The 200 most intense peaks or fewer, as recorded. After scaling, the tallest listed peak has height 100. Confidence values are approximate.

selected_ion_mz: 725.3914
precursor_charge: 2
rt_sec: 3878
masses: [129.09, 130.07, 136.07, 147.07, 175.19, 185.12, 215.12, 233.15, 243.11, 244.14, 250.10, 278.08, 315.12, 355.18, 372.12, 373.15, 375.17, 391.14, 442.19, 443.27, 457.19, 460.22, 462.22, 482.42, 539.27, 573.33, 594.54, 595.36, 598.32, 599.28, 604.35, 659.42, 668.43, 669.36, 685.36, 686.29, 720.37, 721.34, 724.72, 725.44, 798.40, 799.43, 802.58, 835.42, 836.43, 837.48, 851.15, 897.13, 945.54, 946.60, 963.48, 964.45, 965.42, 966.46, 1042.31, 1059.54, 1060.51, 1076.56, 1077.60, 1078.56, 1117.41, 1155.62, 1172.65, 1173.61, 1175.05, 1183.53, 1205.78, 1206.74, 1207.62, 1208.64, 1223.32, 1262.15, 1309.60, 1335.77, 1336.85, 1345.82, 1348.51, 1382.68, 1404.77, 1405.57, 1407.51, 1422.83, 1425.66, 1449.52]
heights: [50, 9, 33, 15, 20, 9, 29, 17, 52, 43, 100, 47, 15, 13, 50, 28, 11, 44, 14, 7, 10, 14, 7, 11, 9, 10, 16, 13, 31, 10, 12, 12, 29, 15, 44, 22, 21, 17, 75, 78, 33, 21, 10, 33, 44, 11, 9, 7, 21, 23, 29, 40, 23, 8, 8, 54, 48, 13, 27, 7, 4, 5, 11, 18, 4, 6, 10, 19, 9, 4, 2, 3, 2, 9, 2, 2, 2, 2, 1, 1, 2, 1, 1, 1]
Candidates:
#1 NYINFISPSVAPK, 0.99
PTMs: none | Chemical formula: C68H104N16O19 | Calculated monoisotopic mass: 1448.7664 Da | Precursor error: +1.3 ppm | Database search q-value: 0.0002 | Protein match: UDP-glucose ceramide glucosyltransferase-like 1 (uggt2.L, A0A1L8HH73) | Species: Xenopus laevis | Precursor neutral mass: 1448.768 Da
Peaks accounted for:
mz,ion
147.07,y1
244.14,y2
315.12,y3
598.32,y6
685.36,y7
798.40,y8
945.54,y9
1059.54,y10
1172.65,y11
1335.77,y12
278.08,b2
391.14,b3
129.09,y1-H2O
1155.62,y11-NH3
659.42,y12-H2O²⁺
1117.41,b10-H2O
250.10,a2
668.43,y12²⁺ or y7-NH3
136.07,imm. Y
599.28,y6 iso1
686.29,y7 iso1
799.43,y8 iso1
1336.85,y12 iso1

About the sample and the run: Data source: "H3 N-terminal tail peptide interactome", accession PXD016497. Biological source: Xenopus laevis. Conditions of this sample: material: egg extract; extract: biotinylated H3.3 N-terminal tail peptide pull-down, streptavidin beads. Protein cleavage by trypsin. The spectra come from Orbitrap Fusion, and fragmentation was by HCD. Fragments were measured at unit resolution, so match them within 0.5 m/z.